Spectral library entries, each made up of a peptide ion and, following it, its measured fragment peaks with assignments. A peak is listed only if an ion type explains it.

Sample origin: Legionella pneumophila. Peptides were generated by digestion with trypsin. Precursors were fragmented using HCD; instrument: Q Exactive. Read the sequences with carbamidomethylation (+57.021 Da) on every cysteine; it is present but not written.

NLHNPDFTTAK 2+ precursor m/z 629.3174
110.072/77% immonium H
120.081/6% immonium F
129.102/24% y1-H2O
130.086/13% y1-NH3
147.113/25% y1
200.139/50% a2
213.087/4% internal-PD
218.150/20% y2
224.114/7% internal-HN-CO
228.134/7% b2
251.150/7% internal-LH
252.109/51% internal-HN
319.197/17% y3
347.182/30% b3-H2O
348.167/10% b3-NH3
365.193/44% b3
420.245/12% y4
451.241/4% a4
462.210/7% b4-NH3
479.236/27% b4
515.751/49% y9²⁺
567.312/22% y5
620.801/8% prec-NH3²⁺
682.340/5% y6
691.316/5% b6
761.382/4% y7-H2O
779.393/100% y7
876.410/5% y8-NH3
893.436/58% y8
1030.495/29% y9
P(correct): 99%

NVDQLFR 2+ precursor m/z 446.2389
101.072/1% immonium Q
120.081/6% immonium F
158.093/2% y1-NH3
175.119/18% y1
186.124/100% a2
187.108/3% internal-VD-CO
197.093/3% b2-NH3
214.119/14% b2
215.103/2% internal-VD
244.093/8% internal-DQ
305.161/6% y2-NH3
312.119/2% b3-NH3
322.188/10% y2
329.146/3% b3
357.177/4% internal-DQL
418.245/3% y3-NH3
435.272/11% y3
545.321/3% y4-H2O
546.304/6% y4-NH3
563.331/40% y4
660.349/2% y5-H2O
661.330/3% y5-NH3
678.359/97% y5
777.427/5% y6
P(correct): 99%